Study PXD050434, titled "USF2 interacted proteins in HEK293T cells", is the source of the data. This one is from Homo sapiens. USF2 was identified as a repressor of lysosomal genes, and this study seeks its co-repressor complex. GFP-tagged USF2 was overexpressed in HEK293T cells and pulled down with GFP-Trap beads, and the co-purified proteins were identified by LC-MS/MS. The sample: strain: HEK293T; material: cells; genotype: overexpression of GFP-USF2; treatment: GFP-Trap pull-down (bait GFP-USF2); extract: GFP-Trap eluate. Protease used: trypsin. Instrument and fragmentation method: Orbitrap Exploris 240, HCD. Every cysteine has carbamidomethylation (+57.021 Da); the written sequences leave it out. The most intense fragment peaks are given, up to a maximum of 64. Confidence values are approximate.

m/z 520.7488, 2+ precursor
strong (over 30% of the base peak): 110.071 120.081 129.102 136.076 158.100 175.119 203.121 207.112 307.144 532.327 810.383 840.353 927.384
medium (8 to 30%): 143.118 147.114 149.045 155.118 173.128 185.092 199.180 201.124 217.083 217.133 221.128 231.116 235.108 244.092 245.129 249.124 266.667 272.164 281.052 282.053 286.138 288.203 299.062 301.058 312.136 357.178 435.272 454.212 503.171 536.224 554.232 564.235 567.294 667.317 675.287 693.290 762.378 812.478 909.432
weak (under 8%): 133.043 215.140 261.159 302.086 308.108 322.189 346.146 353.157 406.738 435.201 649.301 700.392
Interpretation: MVDQLFCK
Confidence in the match: 0.99
Other contenders: n/a
Modified residues: only the fixed ones; Elemental formula: C45H73N11O13S2; Monoisotopic mass: 1039.4831 Da; Precursor error: -0.0 ppm; Intensity explained: 30%; Backbone bonds with an ion: 7 of 7; Protein: General transcription factor II-I (GTF2I, P78347); Residues: 469-476; Taxon: Homo sapiens
Explained peaks: y(1) +K 147.114, y(2) +C 307.144, y(3) +F 454.212, y(4) +L 567.294, y(6) +DQ 810.383, y(7) +V 909.432, b(2) +MV 231.116, b(3) +D 346.146, y(1)-H2O 129.102, a(2) 203.121, DQL internal 357.178, F immonium 120.081, C(cam) immonium 133.043